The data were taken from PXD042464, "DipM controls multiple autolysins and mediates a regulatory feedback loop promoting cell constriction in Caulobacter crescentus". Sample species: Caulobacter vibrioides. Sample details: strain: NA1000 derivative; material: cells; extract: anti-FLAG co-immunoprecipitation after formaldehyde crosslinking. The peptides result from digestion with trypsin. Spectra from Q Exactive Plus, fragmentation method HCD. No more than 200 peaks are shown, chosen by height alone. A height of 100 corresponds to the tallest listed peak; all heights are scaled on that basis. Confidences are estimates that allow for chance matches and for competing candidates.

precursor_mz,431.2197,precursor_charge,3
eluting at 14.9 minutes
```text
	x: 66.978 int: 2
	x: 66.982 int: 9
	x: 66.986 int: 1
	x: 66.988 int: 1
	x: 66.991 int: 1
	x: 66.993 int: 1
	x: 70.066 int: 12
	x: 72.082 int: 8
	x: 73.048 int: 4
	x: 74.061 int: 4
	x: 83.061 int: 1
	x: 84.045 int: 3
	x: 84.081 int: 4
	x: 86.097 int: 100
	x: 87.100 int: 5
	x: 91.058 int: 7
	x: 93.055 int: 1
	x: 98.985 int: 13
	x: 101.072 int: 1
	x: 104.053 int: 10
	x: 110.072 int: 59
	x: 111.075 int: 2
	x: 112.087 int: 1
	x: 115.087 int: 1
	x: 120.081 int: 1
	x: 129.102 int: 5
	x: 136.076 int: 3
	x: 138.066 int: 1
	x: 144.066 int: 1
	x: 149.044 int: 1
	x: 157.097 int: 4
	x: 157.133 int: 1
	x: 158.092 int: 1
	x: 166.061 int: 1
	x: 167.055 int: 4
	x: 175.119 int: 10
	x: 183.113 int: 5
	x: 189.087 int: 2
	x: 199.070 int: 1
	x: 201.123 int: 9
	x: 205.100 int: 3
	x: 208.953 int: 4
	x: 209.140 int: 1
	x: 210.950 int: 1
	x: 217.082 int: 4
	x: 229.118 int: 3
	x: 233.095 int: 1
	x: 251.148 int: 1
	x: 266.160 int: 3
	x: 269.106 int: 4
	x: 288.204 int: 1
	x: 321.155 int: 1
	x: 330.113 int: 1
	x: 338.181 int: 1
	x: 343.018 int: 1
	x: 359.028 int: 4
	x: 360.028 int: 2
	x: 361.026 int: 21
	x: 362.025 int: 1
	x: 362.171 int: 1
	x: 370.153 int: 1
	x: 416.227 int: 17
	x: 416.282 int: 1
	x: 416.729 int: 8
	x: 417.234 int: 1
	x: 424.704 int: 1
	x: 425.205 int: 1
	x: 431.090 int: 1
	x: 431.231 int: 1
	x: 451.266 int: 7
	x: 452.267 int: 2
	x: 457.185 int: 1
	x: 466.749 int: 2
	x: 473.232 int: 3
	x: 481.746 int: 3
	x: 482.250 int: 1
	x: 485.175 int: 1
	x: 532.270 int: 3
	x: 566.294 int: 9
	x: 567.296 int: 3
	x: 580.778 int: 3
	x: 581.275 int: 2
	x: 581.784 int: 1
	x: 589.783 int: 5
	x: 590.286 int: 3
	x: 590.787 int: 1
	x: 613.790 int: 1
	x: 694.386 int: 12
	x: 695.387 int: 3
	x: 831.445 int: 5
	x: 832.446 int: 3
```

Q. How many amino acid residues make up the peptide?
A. 10 residues in total.

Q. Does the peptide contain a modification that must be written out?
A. Nope.

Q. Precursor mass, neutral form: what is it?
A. First m/z − 1.00728, then × 3: 1290.637 Da.

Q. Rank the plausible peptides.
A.
1. LDTMHKDLYR (secure)

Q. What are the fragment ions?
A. 74.061 (immonium T); 84.081 (immonium K-17); 86.097 (immonium L/I); 87.100 (immonium L/I+i); 104.053 (immonium M); 110.072 (immonium H); 111.075 (immonium H+i); 112.087 (immonium R-17); 136.076 (immonium Y); 158.092 (y1-17); 175.119 (y1); 189.087 (int. DT-28); 199.070 (int. DT-18); 201.123 (a2); 205.100 (int. TM-28); 217.082 (int. DT); 229.118 (b2); 233.095 (int. TM); 266.160 (int. HK); 269.106 (int. MH); 321.155 (y2-17); 338.181 (y2); 370.153 (int. TMH); 416.227 (y6^2); 416.729 (y6^2+i); 417.234 (y6^2+2i); 451.266 (y3); 452.267 (y3+i); 473.232 (y7-17^2); 481.746 (y7^2); 482.250 (y7^2+i); 532.270 (y8^2); 566.294 (y4); 567.296 (y4+i); 580.778 (y9-18^2); 581.275 (y9-18^2+i); 589.783 (y9^2); 590.286 (y9^2+i); 590.787 (y9^2+2i); 694.386 (y5); 695.387 (y5+i); 831.445 (y6); 832.446 (y6+i)